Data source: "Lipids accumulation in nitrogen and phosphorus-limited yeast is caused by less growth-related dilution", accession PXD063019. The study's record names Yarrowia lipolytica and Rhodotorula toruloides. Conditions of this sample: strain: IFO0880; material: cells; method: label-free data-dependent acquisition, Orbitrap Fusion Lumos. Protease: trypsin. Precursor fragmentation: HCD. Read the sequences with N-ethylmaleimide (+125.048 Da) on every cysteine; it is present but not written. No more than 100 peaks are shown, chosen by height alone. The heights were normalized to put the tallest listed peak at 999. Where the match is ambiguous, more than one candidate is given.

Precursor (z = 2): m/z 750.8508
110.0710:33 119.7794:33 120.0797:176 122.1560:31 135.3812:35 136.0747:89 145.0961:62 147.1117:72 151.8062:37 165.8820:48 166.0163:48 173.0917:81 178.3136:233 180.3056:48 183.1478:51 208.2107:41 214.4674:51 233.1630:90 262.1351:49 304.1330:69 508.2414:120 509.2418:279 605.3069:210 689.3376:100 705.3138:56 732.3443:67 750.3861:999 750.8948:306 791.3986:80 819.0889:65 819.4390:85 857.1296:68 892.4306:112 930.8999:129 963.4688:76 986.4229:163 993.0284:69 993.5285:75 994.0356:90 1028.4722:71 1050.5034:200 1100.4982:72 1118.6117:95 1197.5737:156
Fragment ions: y5 (605.3069), y7 +TW (892.4306), y8 +A (963.4688), y9 +S (1050.5034), y10 +F (1197.5737), b2 +TA (173.0917), b3 +M (304.1330), a2 (145.0961), imm F (120.0797)
Likeliest peptide: TAMFSATWPM[+15.9949]SVR 99%
Matched intensity: 22% | Backbone bonds with an ion: 6 of 12 | Measured neutral mass: 1499.687 Da | Order not fixed by the main ion series: T1-A2, T7-W8, P9-R13